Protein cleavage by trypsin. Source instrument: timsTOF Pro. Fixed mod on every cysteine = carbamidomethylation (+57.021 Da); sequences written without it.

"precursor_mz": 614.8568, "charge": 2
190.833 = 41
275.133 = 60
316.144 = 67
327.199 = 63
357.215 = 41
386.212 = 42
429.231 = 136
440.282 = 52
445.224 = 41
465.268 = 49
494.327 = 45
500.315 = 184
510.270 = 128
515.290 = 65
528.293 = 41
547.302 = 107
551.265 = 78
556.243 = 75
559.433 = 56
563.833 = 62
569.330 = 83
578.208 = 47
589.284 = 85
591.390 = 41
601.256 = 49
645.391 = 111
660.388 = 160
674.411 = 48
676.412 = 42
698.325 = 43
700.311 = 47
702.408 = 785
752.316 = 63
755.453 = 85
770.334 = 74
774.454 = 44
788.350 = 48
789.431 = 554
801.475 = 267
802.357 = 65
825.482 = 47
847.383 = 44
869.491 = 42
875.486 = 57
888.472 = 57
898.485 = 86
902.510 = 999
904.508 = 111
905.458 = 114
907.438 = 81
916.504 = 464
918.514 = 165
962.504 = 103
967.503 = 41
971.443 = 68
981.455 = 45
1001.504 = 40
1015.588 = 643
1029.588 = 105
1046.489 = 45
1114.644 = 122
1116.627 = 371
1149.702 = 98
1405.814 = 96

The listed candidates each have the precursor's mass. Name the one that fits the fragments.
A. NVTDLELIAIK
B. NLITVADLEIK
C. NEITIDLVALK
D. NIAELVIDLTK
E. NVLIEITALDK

Option E, NVLIEITALDK.

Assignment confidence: high
Fragment assignments:
547.302	y5
660.388	y6
789.431	y7
902.510	y8
1015.588	y9
1114.644	y10
327.199	b3
440.282	b4
569.330	b5
357.215	y3-18
429.231	y4-17
386.212	y7-18^2